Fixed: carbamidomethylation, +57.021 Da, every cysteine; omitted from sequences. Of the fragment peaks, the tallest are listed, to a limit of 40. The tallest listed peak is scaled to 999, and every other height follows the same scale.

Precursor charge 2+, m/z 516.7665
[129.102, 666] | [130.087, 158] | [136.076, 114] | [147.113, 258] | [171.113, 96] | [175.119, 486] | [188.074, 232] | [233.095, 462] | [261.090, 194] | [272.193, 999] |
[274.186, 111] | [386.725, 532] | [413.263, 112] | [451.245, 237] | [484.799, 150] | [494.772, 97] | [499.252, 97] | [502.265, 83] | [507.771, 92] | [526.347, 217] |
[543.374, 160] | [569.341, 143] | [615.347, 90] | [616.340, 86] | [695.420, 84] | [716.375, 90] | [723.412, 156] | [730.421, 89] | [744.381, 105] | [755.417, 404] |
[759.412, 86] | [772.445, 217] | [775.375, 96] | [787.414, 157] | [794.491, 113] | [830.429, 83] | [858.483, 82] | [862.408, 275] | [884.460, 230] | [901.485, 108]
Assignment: MEGGDIRVR
Probability correct: 99%
Formula: C41H73N15O14S; Neutral mass: 1031.518 Da
Assignments: [(175.119, "y1"), (274.186, "y2"), (543.374, "y4"), (272.193, "y4++"), (772.445, "y7"), (386.725, "y7++"), (901.485, "y8"), (451.245, "y8++"), (261.090, "b2"), (413.263, "y3-NH3"), (526.347, "y4-NH3"), (755.417, "y7-NH3"), (884.460, "y8-NH3"), (233.095, "a2")]

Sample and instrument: Sample details: run type: standard. The technique used to fragment the peptides was HCD. These are synthetic peptides, not a digest.